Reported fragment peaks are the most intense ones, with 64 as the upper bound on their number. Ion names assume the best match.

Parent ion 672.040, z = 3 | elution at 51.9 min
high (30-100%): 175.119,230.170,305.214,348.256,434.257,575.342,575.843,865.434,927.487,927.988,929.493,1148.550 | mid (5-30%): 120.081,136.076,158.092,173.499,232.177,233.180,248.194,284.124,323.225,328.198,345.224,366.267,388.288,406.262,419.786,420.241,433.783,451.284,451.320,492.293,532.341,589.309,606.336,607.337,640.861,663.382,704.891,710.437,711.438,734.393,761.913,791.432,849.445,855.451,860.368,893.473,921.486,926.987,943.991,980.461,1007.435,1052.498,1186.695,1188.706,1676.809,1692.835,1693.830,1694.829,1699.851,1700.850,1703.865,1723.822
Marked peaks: 175.119 y1; 345.224 y3; 492.293 y4; 606.336 y5; 734.393 y6; 865.434 y7; 980.461 y8; 1148.550 y10; 434.257 b1; 433.783 b2²⁺; 575.342 b5²⁺; 640.861 b6²⁺; 704.891 b7²⁺; 761.913 b8²⁺; 158.092 y1-NH3; 328.198 y3-NH3; 589.309 y5-NH3; 855.451 b10-NH3²⁺; 406.262 a1; 284.124 int PAD; 120.081 imm(F); 305.214 whole tag; 575.843 b5²⁺ isotope
Best match: [+304.2071]-EK[+304.2071]PADMQNFGLR (prob. 99%)
Formula: C76[13C]14H146N20[15N]4O25S; Bond coverage: 9 of 11; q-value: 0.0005; Measured neutral mass: 2013.098 Da; Order taken from the database: P3-A4, G10-L11

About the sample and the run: Derived from Rattus norvegicus. Sample conditions: material: whole brain. The enzyme used for digestion was trypsin. Instrument used: Orbitrap Fusion. Fragmentation used: HCD.